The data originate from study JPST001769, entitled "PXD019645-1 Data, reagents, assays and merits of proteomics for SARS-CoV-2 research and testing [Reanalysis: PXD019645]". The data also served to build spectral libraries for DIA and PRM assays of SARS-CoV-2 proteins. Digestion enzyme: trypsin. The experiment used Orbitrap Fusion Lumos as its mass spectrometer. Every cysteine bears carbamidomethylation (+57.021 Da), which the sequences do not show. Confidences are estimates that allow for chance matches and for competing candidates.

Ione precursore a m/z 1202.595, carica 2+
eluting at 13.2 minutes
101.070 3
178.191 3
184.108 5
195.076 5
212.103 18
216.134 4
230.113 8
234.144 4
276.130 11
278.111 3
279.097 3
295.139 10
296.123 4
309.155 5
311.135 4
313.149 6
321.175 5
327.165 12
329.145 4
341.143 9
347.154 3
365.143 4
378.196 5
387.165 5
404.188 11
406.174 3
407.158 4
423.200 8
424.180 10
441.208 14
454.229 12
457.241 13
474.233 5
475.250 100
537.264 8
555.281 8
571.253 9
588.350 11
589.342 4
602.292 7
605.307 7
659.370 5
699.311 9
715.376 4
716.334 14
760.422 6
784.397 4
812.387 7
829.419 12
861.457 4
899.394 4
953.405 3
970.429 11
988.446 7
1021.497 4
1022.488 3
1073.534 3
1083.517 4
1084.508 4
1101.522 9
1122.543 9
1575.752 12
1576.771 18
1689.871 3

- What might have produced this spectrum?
  NPTQFQLPNELTCTTALPGSSK
Chance of being right: 99%

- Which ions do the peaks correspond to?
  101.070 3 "Q immonium"
178.191 3 "?"
184.108 5 "a2"
195.076 5 "b2-NH3"
212.103 18 "b2"
216.134 4 "y2-H2O"
230.113 8 "TQ internal"
234.144 4 "y2"
276.130 11 "?"
278.111 3 "?"
279.097 3 "?"
295.139 10 "b3-H2O"
296.123 4 "b3-NH3"
309.155 5 "PTQ-H2O internal"
311.135 4 "?"
313.149 6 "b3"
321.175 5 "y3"
327.165 12 "PTQ internal"
329.145 4 "PGSS internal"
341.143 9 "PNE internal"
347.154 3 "?"
365.143 4 "?"
378.196 5 "y4"
387.165 5 "?"
404.188 11 "?"
406.174 3 "?"
407.158 4 "?"
423.200 8 "b4-H2O"
424.180 10 "b4-NH3"
441.208 14 "b4"
454.229 12 "LPNE internal"
457.241 13 "y5-H2O"
474.233 5 "PTQF internal"
475.250 100 "y5"
537.264 8 "?"
555.281 8 "?"
571.253 9 "b5-NH3"
588.350 11 "?"
589.342 4 "?"
602.292 7 "PTQFQ internal"
605.307 7 "?"
659.370 5 "y7"
699.311 9 "b6-NH3"
715.376 4 "PTQFQL internal"
716.334 14 "b6"
760.422 6 "y8"
784.397 4 "?"
812.387 7 "b7-NH3"
829.419 12 "b7"
861.457 4 "y9"
899.394 4 "?"
953.405 3 "?"
970.429 11 "?"
988.446 7 "?"
1021.497 4 "y10"
1022.488 3 "?"
1073.534 3 "?"
1083.517 4 "?"
1084.508 4 "?"
1101.522 9 "?"
1122.543 9 "y11"
1575.752 12 "y15"
1576.771 18 "?"
1689.871 3 "?"

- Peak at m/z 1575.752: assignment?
  That peak, m/z 1575.752, is y15: the last 15 residues (PNELTCTTALPGSSK), charge 1+.